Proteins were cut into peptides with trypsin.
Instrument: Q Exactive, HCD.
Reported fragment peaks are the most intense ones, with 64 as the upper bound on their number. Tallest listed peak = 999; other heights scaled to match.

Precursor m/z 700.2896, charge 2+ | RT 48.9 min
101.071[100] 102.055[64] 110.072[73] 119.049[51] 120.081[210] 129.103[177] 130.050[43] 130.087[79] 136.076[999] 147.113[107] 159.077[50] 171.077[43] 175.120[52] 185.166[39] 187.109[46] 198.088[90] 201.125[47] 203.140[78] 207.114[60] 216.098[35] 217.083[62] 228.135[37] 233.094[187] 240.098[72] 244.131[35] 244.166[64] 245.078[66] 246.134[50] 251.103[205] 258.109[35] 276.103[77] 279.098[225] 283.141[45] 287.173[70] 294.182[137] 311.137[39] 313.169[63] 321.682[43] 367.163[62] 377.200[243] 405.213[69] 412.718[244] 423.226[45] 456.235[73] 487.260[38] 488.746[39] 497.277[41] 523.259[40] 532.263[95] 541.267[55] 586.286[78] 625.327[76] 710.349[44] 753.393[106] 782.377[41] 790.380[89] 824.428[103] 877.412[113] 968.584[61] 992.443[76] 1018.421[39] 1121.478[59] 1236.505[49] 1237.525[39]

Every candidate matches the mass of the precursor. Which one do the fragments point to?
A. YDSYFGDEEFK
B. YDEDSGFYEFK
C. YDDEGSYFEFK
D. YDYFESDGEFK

B, sequence YDEDSGFYEFK.

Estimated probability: 99%
Labelled peaks: 136.076 is Imm-Y; 279.098 is b2; 120.081 is Imm-F; 251.103 is a2; 129.103 is y1-H2O; 294.182 is y2; 877.412 is y7; 147.113 is y1; 790.380 is y6; 130.087 is y1-NH3; 586.286 is y4; 992.443 is y8; 405.213 is y3-H2O; 245.078 is int DE; 102.055 is Imm-E; 217.083 is int DE-CO; 1121.478 is y9; 1236.505 is y10; 423.226 is y3; 311.137 is int FY